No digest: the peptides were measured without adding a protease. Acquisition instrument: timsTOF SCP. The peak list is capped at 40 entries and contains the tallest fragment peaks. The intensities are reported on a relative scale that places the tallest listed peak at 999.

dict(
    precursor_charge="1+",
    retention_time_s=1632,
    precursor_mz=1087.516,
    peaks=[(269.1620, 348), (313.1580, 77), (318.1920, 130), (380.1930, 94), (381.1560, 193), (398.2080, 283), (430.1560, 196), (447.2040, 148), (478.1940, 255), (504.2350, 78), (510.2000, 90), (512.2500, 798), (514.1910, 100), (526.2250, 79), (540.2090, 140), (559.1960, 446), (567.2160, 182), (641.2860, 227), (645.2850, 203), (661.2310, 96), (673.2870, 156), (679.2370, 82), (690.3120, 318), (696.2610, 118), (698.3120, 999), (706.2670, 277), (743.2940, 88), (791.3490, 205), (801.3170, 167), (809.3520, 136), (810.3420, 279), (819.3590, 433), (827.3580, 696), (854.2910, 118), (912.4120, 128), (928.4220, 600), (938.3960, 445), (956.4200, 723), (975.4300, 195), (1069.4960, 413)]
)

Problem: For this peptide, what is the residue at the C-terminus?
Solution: That is leucine or isoleucine (L/I).

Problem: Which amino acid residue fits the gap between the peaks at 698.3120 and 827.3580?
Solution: The residue matching the gap of 129.0460 is glutamate (E), residue mass 129.0426.

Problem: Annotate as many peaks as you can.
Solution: y2 = 269.1620, y3 = 398.2080, y4 = 512.2500, y5 = 641.2860, y6 = 698.3120, y7 = 827.3580, b6 = 690.3120, b7 = 819.3590, b8 = 956.4200, y3-H2O = 380.1930, y7-H2O = 809.3520, y7-NH3 = 810.3420, b6-NH3 = 673.2870, b8-H2O = 938.3960, a8 = 928.4220, precursor-H2O = 1069.4960, internal NEH = 381.1560, internal EGEN = 430.1560, internal ENEH = 510.2000

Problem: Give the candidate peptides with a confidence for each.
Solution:
1. LFEGENEHL (prob. 99%)

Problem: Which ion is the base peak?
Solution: Identity of m/z 698.3120: y6 - the last 6 residues (GENEHL), charge 1+.

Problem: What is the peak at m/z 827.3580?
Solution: The ion at m/z 827.3580 is y7, corresponding to the last 7 residues (EGENEHL), charge 1+.

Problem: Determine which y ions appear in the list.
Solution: y2, y3, y4, y5, y6 and y7.

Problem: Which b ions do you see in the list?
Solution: b6, b7 and b8.